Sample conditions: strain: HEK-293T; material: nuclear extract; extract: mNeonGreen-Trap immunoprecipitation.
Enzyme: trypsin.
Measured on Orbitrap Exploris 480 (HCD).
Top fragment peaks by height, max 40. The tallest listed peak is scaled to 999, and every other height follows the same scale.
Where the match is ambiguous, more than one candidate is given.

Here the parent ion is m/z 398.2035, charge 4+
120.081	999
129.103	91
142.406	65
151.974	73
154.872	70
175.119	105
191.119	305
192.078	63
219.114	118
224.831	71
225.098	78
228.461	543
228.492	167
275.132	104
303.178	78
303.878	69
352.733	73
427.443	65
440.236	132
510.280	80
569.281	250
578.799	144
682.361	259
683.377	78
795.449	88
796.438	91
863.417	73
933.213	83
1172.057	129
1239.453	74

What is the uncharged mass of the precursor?
That works out to 1588.785 Da: (m/z − 1.00728) × 4.

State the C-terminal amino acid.
R, that is, arginine.

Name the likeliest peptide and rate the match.
AFSQHSHLIEHQR
Probability: 0.99

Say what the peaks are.
| m/z | ion |
|---|---|
| 175.119 | y1 |
| 303.178 | y2 |
| 440.236 | y3 |
| 569.281 | y4 |
| 682.361 | y5 |
| 795.449 | y6 |
| 510.280 | y8^2 |
| 578.799 | y9^2 |
| 219.114 | b2 |
| 191.119 | a2 |
| 225.098 | int HS |
| 120.081 | F immonium |

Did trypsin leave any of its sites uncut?
There are none.

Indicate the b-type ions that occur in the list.
b2.

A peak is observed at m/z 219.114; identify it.
For m/z 219.114, the assignment is b2: the first 2 residues (AF), charge 1+.